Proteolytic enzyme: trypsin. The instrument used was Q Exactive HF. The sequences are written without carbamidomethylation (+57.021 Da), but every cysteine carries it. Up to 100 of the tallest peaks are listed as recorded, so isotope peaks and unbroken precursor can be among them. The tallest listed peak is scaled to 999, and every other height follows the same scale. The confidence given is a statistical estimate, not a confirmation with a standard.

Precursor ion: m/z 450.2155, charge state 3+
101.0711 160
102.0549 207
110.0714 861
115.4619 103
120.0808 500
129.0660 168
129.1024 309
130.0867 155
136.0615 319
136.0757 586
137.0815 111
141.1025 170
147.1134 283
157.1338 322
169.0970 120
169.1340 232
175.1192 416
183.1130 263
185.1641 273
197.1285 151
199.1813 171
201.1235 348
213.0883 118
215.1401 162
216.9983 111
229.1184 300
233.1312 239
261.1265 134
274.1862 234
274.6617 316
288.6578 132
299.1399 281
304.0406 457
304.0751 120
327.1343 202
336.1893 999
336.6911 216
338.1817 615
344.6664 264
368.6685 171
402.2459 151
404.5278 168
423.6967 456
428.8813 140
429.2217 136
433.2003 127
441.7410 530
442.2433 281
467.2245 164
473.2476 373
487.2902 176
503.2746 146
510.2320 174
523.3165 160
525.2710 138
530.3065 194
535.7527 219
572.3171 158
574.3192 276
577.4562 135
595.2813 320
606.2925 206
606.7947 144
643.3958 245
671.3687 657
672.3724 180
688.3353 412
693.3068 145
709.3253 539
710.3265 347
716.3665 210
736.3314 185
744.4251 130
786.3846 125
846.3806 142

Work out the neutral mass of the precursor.
The expression (m/z − 1.00728) × 3 evaluates to 1347.625 Da.

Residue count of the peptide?
A total of 10 residues.

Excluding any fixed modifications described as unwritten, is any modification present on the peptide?
Yes: oxidation on M1.

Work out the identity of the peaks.
- 175.1192: y1 +R
- 338.1817: y2 +Y
- 467.2245: y3 +E
- 595.2813: y4 +Q
- 709.3253: y5 +N
- 846.3806: y6 +H
- 423.6967: y6^2
- 261.1265: b2 +M(+15.99)I
- 535.7527: y8-H2O^2
- 197.1285: b2-CH4SO
- 433.2003: b7-NH3^2
- 233.1312: a2
- 428.8813: precursor-CH4SO^3
- 101.0711: immonium Q
- 102.0549: immonium E
- 110.0714: immonium H
- 136.0757: immonium Y
- 710.3265: y5 iso1

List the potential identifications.
M(+15.99)IELHNQEYR
Assignment confidence: near certain

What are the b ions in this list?
b2.

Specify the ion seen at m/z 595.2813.
The ion y4 accounts for m/z 595.2813: the last 4 residues (QEYR), charge 1+.